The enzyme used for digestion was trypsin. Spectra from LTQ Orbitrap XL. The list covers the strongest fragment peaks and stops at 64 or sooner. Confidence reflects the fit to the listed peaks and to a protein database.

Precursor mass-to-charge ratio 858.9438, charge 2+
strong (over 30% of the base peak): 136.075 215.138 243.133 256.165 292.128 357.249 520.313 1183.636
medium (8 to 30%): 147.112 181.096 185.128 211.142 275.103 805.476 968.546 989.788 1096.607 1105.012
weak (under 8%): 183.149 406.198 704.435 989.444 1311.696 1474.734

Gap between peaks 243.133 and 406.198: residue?
Spacing 163.065 -> tyrosine (Y), residue mass 163.063.

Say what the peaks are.
147.112 is y1 +K, 357.249 is y3 +PI, 520.313 is y4 +Y, 704.435 is y6 +AL, 805.476 is y7 +T, 968.546 is y8 +Y, 1096.607 is y9 +Q, 1183.636 is y10 +S, 1311.696 is y11 +Q, 243.133 is b2 +LE, 406.198 is b3 +Y, 215.138 is a2, 183.149 is internal-PI-CO, 185.128 is internal-AL, 211.142 is internal-PI, 292.128 is internal-YQ, 136.075 is immonium Y

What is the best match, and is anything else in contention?
LEYQSQYTALYPIK
Posterior probability: 0.99
Other candidates: none